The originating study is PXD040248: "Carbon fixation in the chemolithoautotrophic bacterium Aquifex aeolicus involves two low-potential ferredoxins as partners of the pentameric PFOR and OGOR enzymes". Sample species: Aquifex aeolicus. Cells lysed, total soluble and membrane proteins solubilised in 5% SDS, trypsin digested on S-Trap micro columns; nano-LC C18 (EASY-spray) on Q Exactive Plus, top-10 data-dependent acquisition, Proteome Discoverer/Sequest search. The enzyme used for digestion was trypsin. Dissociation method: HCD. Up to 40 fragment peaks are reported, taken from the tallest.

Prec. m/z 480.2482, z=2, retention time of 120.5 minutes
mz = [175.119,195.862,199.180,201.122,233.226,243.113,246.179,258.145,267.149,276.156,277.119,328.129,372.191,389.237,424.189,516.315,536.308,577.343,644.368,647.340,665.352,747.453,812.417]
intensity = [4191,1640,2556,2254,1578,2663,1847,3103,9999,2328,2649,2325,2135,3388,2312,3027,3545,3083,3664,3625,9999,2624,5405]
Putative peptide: FFEFLEK (confidence 99%)
Modifications: none | Bond coverage: 5 of 6 | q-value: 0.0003 | Precursor neutral mass: 958.482 Da | Order not shown by the fragments: E6-K7
Annotated peaks: 267.15 is a2, 665.35 is y5, 812.42 is y6, 647.34 is y5-H2O, 536.31 is y4, 389.24 is y3, 258.15 is y2-H2O, 277.12 is FE internal, 276.16 is y2, 424.19 is b3